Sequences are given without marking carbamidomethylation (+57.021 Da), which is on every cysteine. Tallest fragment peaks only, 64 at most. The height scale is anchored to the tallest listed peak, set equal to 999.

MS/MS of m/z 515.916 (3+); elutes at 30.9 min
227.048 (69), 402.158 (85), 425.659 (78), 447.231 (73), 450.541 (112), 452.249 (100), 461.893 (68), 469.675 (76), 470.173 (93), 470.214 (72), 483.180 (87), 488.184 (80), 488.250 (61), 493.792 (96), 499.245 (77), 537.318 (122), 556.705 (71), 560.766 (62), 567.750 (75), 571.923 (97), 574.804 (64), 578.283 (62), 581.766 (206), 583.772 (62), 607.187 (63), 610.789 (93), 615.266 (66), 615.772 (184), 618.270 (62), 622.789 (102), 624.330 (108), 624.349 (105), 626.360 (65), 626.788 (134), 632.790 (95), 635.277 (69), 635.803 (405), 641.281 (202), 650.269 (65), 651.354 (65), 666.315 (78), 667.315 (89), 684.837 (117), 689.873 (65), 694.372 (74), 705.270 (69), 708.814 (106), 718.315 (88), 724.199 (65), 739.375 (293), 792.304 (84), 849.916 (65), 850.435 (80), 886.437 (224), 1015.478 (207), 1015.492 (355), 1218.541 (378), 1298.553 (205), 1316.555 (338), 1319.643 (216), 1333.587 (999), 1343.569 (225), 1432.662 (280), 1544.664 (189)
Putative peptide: LVNGM(+15.99)EFDSSFKR
Confidence: 99%
Competing matches: -
Mods: oxidation on M5
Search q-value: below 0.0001
Precursor neutral mass: 1544.726 Da
Peak identities: 499.25 -> y8-H2O²⁺, 537.32 -> y4, 581.77 -> y9²⁺, 624.35 -> y5, 739.38 -> y6, 886.44 -> y7, 1015.48 -> y8, 1316.56 -> y11-NH3, 1333.59 -> y11, 1432.66 -> y12

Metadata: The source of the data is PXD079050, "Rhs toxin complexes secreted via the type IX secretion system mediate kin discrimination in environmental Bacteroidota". The sample derives from Chryseobacterium nematophagum. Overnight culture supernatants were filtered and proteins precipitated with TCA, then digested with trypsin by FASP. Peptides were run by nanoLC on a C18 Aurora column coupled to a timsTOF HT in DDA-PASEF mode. Recorded for this sample: material: culture supernatant (secreted proteins); genotype: wild type; time: overnight culture; extract: TCA precipitation. Digestion: trypsin. MS used: timsTOF HT.